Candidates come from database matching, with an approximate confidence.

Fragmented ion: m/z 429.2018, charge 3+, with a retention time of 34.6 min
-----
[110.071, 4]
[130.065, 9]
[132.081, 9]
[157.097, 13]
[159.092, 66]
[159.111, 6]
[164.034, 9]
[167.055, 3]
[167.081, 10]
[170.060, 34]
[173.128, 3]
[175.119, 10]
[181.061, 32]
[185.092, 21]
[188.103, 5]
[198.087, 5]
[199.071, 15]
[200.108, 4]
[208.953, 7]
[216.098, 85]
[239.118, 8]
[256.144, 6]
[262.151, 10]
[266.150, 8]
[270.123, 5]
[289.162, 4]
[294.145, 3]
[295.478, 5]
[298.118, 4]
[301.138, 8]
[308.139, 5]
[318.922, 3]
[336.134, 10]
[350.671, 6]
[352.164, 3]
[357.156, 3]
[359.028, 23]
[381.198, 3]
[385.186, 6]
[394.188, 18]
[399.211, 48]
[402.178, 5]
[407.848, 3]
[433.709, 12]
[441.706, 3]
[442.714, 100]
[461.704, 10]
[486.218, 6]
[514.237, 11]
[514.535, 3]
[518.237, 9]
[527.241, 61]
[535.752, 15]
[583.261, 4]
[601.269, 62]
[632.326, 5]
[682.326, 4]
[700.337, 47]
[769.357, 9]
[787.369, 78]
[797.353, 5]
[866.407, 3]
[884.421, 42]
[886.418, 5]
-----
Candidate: SQWPSVSDHSR (99%)
Formula: C54H80N18O19
Calculated monoisotopic mass: 1284.5847 Da
Precursor error: -0.9 ppm
Explained intensity: 77%
Bonds covered: 9 of 10
Protein match: Myogenic factor 6 (MYF6, P23409)
Position in protein: 185-195
Organism: Homo sapiens
Neutral mass: 1284.584 Da
Order taken from the database: S1-Q2
What each peak is:
- 175.12: y1+ +R
- 262.15: y2+ +S
- 399.21: y3+ +H
- 200.11: y3++
- 514.24: y4+ +D
- 601.27: y5+ +S
- 301.14: y5++
- 700.34: y6+ +V
- 350.67: y6++
- 787.37: y7+ +S
- 394.19: y7++
- 884.42: y8+ +P
- 442.71: y8++
- 295.48: y8+++
- 535.75: y9++ +W
- 216.10: b2+ +SQ
- 402.18: b3+ +W
- 381.20: y3-H2O+
- 583.26: y5-H2O+
- 682.33: y6-H2O+
- 769.36: y7-H2O+
- 385.19: y7-H2O++
- 866.41: y8-H2O+
- 433.71: y8-H2O++
- 527.24: y9-NH3++
- 198.09: b2-H2O+
- 199.07: b2-NH3+
- 188.10: a2+
- 157.10: int(PS-CO)
- 167.08: int(PS-H2O)
- 185.09: int(PS)
- 486.22: int(PSVSD)
- 110.07: imm H
- 159.09: imm W

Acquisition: The sample material stems from Homo sapiens. The data were collected using HCD fragmentation.